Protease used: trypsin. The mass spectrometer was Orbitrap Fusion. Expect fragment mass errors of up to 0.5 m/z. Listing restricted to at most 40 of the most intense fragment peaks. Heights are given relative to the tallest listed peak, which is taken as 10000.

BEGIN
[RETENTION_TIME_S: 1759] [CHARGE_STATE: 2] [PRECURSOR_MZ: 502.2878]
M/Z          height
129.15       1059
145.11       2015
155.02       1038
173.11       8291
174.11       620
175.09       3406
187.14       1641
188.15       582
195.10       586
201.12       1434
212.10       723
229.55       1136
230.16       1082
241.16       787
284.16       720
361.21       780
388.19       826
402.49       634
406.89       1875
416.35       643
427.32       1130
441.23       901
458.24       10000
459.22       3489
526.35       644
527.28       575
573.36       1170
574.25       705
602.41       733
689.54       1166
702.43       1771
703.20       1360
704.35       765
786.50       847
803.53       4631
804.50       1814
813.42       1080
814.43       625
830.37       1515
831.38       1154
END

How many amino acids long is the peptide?
Number of residues: 8.

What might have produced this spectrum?
- TVNSWLKR, 0.99

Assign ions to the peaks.
| m/z | ion |
|---|---|
| 173.11 | a2 |
| 175.09 | y1 |
| 201.12 | b2 |
| 416.35 | y3 |
| 602.41 | y4 |
| 689.54 | y5 |
| 786.50 | y6-NH3 |
| 803.53 | y6 |
| 804.50 | y6 isotope |

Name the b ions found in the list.
b2.

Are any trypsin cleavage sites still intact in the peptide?
Yes: after K7 (1 in all).